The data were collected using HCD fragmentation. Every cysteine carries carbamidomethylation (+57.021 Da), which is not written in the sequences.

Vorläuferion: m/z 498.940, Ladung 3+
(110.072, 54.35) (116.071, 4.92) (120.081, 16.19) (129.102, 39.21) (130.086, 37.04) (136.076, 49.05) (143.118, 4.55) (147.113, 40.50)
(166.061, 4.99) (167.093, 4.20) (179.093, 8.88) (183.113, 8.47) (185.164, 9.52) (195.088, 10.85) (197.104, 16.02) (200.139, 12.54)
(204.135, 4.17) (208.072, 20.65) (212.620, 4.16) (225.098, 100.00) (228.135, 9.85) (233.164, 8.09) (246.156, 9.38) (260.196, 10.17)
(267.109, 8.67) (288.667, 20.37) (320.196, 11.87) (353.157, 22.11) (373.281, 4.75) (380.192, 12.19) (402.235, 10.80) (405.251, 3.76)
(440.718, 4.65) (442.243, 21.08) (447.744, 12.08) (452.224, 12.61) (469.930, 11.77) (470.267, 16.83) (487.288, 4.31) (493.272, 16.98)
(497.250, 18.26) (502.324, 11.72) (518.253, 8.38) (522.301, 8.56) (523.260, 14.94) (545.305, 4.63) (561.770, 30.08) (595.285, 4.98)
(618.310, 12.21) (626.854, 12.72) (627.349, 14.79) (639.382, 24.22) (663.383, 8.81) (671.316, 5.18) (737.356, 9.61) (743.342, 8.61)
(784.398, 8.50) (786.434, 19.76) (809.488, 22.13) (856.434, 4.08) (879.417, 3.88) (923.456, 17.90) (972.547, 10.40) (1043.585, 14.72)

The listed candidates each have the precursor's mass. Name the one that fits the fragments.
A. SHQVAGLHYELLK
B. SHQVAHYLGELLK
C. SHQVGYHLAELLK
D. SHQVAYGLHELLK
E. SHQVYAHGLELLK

D: SHQVAYGLHELLK.

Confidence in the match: 0.99
Ions assigned: 225.098 b2, 110.072 H immonium, 136.076 Y immonium, 147.113 y1, 129.102 y1-H2O, 130.086 y1-NH3, 561.770 b10 2+, 639.382 y5, 809.488 y7, 353.157 b3, 497.250 b9 2+, 493.272 precursor-NH3 3+, 470.267 y12 3+ isotope, 197.104 a2, 523.260 b5, 627.349 y11-NH3 2+, 1043.585 y9, 626.854 y11-H2O 2+, 452.224 b4, 200.139 QV-CO internal, 618.310 b11 2+, 380.192 LHE internal, 320.196 y5 2+, 469.930 y12 3+, 502.324 y4, 972.547 y8, 260.196 y2, 228.135 QV internal, 267.109 HE internal, 743.342 b7, 522.301 y9 2+, 373.281 y3, 856.434 b8, 405.251 y7 2+